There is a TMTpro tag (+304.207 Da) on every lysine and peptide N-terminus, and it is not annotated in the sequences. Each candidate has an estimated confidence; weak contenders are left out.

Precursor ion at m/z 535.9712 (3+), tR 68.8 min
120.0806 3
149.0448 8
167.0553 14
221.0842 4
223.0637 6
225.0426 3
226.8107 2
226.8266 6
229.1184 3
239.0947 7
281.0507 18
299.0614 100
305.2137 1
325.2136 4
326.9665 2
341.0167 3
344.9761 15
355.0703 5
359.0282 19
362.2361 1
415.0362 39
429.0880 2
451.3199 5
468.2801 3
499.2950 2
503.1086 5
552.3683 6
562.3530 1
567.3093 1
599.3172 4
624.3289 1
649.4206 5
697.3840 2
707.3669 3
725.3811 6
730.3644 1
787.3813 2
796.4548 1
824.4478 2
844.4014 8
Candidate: YMMGGIPTK
Probability: 90%
Other contenders: n/a
Precursor error: +0.1 ppm | Specificity: one end was not made by the enzyme | Order not fixed by the main ion series: none
Peak annotations:
| m/z | ion |
|---|---|
| 305.2137 | tag ion |
| 325.2136 | y3++ |
| 451.3199 | y1+ |
| 468.2801 | b1+ |
| 552.3683 | y2+ |
| 599.3172 | b2+ |
| 649.4206 | y3+ |
| 730.3644 | b3+ |
| 787.3813 | b4+ |
| 844.4014 | b5+ |

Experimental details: Enzymatic digestion was performed using trypsin. Measured on Orbitrap Fusion Lumos.